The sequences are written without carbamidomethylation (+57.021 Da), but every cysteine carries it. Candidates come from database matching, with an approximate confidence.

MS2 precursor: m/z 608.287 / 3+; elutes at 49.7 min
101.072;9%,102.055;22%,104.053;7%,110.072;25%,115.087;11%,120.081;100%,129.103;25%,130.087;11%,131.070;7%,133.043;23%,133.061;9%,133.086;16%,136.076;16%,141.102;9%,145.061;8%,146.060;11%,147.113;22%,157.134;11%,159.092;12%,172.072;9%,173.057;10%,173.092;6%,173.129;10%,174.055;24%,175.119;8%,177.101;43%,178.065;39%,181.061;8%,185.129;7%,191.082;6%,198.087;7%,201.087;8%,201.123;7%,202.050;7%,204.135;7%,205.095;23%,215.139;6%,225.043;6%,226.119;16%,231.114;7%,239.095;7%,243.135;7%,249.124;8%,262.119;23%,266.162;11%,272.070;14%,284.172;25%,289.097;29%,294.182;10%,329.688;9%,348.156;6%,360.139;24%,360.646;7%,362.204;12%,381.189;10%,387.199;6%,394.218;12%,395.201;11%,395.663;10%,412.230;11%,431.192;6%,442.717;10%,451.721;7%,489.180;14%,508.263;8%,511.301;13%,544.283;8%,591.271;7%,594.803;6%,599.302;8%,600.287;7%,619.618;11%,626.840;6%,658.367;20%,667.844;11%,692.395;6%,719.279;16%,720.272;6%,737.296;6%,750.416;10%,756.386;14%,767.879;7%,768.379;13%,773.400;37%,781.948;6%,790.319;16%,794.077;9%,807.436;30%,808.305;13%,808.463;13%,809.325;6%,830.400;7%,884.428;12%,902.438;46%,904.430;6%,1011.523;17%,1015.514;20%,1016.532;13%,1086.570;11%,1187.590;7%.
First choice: CQAEFTALEDFVQHK [firm]
Mods: only the fixed ones
Calculated mass: 1821.8356 Da
Intensity explained: 53%
Cleavages seen: 13 of 14
Protein match: Transcription factor E4F1 (E4F1, Q66K89)
Residues: 63-77
Protein's organism: Homo sapiens
Peak assignments: 147.113 (y1); 284.172 (y2); 412.230 (y3); 511.301 (y4); 658.367 (y5); 329.688 (y5^2+); 773.400 (y6); 387.199 (y6^2+); 902.438 (y7); 451.721 (y7^2+); 1015.514 (y8); 508.263 (y8^2+); 1086.570 (y9); 1187.590 (y10); 667.844 (y11^2+); 767.879 (y13^2+); 289.097 (b2); 360.139 (b3); 489.180 (b4); 737.296 (b6); 129.103 (y1-H2O); 130.087 (y1-NH3); 266.162 (y2-H2O); 394.218 (y3-H2O); 395.201 (y3-NH3); 884.428 (y7-H2O); 442.717 (y7-H2O^2+); 272.070 (b2-NH3); 719.279 (b6-H2O); 720.272 (b6-NH3); 790.319 (b7-H2O); 133.043 (a1); 157.134 (internal AL-CO); 173.092 (internal TA); 185.129 (internal AL); 201.087 (internal AE); 215.139 (internal LE-CO); 231.114 (internal FT-H2O); 243.135 (internal LE); 249.124 (internal FT); 348.156 (internal AEF); 101.072 (Imm-Q); 102.055 (Imm-E); 110.072 (Imm-H); 120.081 (Imm-F)

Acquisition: The sample was obtained from Homo sapiens. Experimental condition: strain: HEK293T; medium: DMEM with 10% fetal calf serum and 2 mM glutamine; method: Q Exactive, HCD, label-free. Digestion protease: trypsin. Fragmentation type: HCD.